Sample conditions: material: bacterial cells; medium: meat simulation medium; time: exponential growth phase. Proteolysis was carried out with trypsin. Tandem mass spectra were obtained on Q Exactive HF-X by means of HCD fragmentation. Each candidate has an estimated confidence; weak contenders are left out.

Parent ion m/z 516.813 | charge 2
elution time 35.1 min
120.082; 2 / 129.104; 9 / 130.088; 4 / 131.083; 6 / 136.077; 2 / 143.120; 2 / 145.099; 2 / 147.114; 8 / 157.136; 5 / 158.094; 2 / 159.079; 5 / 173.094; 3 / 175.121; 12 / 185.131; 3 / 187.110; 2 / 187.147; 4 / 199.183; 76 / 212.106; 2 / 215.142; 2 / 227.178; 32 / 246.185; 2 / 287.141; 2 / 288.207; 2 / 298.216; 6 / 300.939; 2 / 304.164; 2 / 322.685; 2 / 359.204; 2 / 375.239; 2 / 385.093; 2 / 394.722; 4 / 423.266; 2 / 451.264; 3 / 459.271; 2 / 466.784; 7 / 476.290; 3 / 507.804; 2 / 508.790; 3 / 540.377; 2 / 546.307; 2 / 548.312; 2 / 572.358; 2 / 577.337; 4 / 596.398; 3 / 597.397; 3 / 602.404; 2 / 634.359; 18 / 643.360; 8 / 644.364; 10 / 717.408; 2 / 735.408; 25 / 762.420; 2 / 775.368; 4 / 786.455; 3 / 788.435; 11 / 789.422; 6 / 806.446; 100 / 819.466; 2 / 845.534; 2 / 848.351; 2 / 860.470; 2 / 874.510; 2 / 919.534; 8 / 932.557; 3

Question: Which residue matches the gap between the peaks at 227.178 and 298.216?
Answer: Gap 71.038: alanine (A), residue mass 71.037.

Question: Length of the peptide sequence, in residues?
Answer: 10 residues long.

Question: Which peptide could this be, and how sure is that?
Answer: IIATGTTSIR
Estimated confidence: secure

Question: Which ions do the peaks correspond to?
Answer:
* 131.083 = int. TG-CO
* 145.099 = int. AT-CO
* 157.136 = int. IA-CO
* 158.094 = y1-NH3
* 159.079 = int. TG
* 173.094 = int. AT
* 175.121 = y1
* 185.131 = int. IA
* 199.183 = a2
* 227.178 = b2
* 288.207 = y2
* 298.216 = b3
* 359.204 = y7-H2O++
* 375.239 = y3
* 394.722 = y8-H2O++
* 451.264 = y9-H2O++
* 476.290 = y4
* 507.804 = precursor-H2O++
* 577.337 = y5
* 634.359 = y6
* 735.408 = y7
* 788.435 = y8-H2O
* 789.422 = y8-NH3
* 806.446 = y8
* 919.534 = y9